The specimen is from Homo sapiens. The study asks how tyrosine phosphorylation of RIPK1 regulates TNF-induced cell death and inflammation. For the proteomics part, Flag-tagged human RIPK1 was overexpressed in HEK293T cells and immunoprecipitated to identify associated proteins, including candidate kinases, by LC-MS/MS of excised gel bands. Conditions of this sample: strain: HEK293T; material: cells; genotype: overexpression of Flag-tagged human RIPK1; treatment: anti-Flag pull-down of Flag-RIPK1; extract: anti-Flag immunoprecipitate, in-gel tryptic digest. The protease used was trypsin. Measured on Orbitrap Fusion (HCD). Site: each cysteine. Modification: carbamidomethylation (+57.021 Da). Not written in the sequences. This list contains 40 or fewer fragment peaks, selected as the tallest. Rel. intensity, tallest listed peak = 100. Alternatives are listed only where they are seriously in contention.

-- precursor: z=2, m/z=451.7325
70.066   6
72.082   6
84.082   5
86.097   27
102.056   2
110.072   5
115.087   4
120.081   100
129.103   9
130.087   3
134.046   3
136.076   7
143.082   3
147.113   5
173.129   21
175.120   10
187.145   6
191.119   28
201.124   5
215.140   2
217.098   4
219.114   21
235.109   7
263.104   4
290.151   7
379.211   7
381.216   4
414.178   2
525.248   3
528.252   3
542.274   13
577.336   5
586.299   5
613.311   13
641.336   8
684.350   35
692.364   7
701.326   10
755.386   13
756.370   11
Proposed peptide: FAAAYGFR, secure
Modifications: none | Calculated monoisotopic mass: 901.4446 Da | Backbone bonds with an ion: 6 of 7 | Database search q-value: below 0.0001 | Source protein: Nuclear prelamin A recognition factor (NARF, Q9UHQ1) | Protein's organism: Homo sapiens | Residues the ladder does not order: G6-F7
Ions assigned:
115.087,int. AA-CO
120.081,imm(F)
136.076,imm(Y)
143.082,int. AA
175.120,y1
191.119,a2
219.114,b2
235.109,int. AY
290.151,b3
379.211,y3
525.248,y4-NH3
542.274,y4
613.311,y5
684.350,y6
755.386,y7